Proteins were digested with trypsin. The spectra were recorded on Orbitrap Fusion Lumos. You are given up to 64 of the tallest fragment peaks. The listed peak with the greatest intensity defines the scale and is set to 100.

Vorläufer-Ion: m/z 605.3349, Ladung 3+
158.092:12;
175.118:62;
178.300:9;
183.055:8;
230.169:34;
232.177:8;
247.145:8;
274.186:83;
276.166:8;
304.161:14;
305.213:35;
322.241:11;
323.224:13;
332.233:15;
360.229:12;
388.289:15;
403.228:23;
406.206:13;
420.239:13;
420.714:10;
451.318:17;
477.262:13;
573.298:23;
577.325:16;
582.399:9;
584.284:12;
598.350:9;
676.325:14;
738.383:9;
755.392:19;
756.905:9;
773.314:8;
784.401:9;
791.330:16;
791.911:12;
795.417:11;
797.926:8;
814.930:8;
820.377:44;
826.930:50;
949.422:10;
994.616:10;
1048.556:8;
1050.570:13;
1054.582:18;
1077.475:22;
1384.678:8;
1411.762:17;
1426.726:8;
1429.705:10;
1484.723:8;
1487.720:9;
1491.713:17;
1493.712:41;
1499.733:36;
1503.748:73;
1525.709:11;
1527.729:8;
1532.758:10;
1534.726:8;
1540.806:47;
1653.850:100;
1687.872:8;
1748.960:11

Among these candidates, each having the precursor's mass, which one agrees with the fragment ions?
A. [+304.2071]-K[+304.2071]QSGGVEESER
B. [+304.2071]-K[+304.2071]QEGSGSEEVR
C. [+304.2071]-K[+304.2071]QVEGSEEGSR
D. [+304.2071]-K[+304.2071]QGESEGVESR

(B)
Match counts for b and y ions: 4 for A, 11 for B, 3 for C and 4 for D.

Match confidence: near certain
Matched peaks: {"175.12": "y(1) +R", "274.19": "y(2) +V", "403.23": "y(3) +E", "676.33": "y(6) +GSE", "820.38": "y(8) +GS", "949.42": "y(9) +E", "1077.48": "y(10) +Q", "994.62": "b(3) +[+304.2071]-K[+304.2071]QE", "598.35": "b(6)++ +GSG", "1411.76": "b(8) +SE", "1540.81": "b(9) +E", "158.09": "y(1)-NH3", "305.21": "tag ion"}